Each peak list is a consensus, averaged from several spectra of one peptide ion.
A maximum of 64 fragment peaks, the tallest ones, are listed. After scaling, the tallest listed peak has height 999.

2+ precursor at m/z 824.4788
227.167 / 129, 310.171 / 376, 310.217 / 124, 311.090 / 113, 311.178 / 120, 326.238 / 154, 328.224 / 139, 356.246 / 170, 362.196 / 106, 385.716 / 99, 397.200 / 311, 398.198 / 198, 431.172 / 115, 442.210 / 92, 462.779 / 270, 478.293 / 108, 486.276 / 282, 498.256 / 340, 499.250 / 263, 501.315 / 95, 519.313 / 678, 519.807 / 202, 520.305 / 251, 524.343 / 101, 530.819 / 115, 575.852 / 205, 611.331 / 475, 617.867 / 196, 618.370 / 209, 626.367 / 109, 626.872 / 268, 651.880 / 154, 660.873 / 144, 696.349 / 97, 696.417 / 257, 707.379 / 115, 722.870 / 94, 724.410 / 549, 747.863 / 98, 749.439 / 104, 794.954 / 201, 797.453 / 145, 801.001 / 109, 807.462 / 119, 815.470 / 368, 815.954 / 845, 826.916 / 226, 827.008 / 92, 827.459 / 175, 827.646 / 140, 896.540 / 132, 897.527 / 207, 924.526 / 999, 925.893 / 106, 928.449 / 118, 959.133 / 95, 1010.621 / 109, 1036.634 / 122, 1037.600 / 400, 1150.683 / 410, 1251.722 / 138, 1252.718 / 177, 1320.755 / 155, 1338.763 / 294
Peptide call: RVVMPLEVLLTSYK (99%)
Mods: none
Calculated mass: 1646.9429 Da
Residues whose order the peaks leave open: R1-M4, P5-L6, E7-V8, Y13-K14
Fragment matches:
227.167 / 129 (LL internal), 310.171 / 376 (y2), 310.217 / 124 (?), 311.090 / 113 (?), 311.178 / 120 (y2 iso1), 326.238 / 154 (VLL internal), 328.224 / 139 (?), 356.246 / 170 (?), 362.196 / 106 (?), 385.716 / 99 (?), 397.200 / 311 (y3), 398.198 / 198 (?), 431.172 / 115 (?), 442.210 / 92 (?), 462.779 / 270 (?), 478.293 / 108 (?), 486.276 / 282 (b4), 498.256 / 340 (y4), 499.250 / 263 (?), 501.315 / 95 (?), 519.313 / 678 (b9^2+), 519.807 / 202 (b9^2+ iso1), 520.305 / 251 (b9^2+ iso2), 524.343 / 101 (?), 530.819 / 115 (?), 575.852 / 205 (b10^2+), 611.331 / 475 (y5), 617.867 / 196 (b11-NH3^2+), 618.370 / 209 (b11-NH3^2+ iso1), 626.367 / 109 (b11^2+), 626.872 / 268 (?), 651.880 / 154 (?), 660.873 / 144 (b12-H2O^2+), 696.349 / 97 (?), 696.417 / 257 (b6), 707.379 / 115 (y6-NH3), 722.870 / 94 (?), 724.410 / 549 (y6), 747.863 / 98 (?), 749.439 / 104 (?), 794.954 / 201 (?), 797.453 / 145 (?), 801.001 / 109 (?), 807.462 / 119 (b7-H2O), 815.470 / 368 (prec-H2O^2+), 815.954 / 845 (prec-NH3^2+), 826.916 / 226 (?), 827.008 / 92 (?), 827.459 / 175 (?), 827.646 / 140 (?), 896.540 / 132 (?), 897.527 / 207 (?), 924.526 / 999 (b8), 925.893 / 106 (?), 928.449 / 118 (?), 959.133 / 95 (?), 1010.621 / 109 (?), 1036.634 / 122 (?), 1037.600 / 400 (b9), 1150.683 / 410 (b10), 1251.722 / 138 (b11), 1252.718 / 177 (b11 iso1), 1320.755 / 155 (b12-H2O), 1338.763 / 294 (b12)

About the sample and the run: Species of origin: Zea mays. Fragmented using CID.